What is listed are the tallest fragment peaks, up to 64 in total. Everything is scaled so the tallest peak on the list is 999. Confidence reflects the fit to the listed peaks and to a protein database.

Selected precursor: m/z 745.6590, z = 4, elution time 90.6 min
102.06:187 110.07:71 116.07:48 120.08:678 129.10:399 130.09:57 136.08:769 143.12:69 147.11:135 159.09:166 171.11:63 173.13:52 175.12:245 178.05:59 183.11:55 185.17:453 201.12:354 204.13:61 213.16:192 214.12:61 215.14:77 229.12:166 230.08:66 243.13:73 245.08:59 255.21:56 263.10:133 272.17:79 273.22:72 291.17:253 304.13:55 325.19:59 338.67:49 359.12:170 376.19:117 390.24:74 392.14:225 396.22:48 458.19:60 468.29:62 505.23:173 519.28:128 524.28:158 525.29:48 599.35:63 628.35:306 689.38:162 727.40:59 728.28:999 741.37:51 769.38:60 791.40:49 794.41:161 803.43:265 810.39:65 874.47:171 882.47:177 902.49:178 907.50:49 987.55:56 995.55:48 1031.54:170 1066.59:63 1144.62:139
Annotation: 147.11 = y1 +K | 204.13 = y2 +G | 291.17 = y3 +S | 390.24 = y4 +V | 519.28 = y5 +E | 689.38 = y7 +GI | 803.43 = y8 +N | 902.49 = y9 +V | 1031.54 = y10 +E | 1144.62 = y11 +L | 213.16 = b2 +LV | 129.10 = y1-18 | 130.09 = y1-17 | 185.17 = a2 | 325.19 = int(PGGL) | 359.12 = int(NDE) | 396.22 = int(PGGLA) | 458.19 = int(VNDE) | 524.28 = int(PGGLAQ) | 102.06 = immonium E
Matches:
  LVPGGLAQSTGLLAVNDEVLEVNGIEVSGK at M+1 (0.90)
Formula: C130H220N34O45
Matched intensity: 34%
Bonds covered: 11 of 29
Protein match: Partitioning defective 6 homolog beta (PARD6B, Q9BYG5)
Position in protein: 197-226

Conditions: Biological source: Homo sapiens. Experimental condition: material: colon tissue; method: LC-MS/MS, Q Exactive HF. Protein cleavage by trypsin. Which fragmentation method? HCD.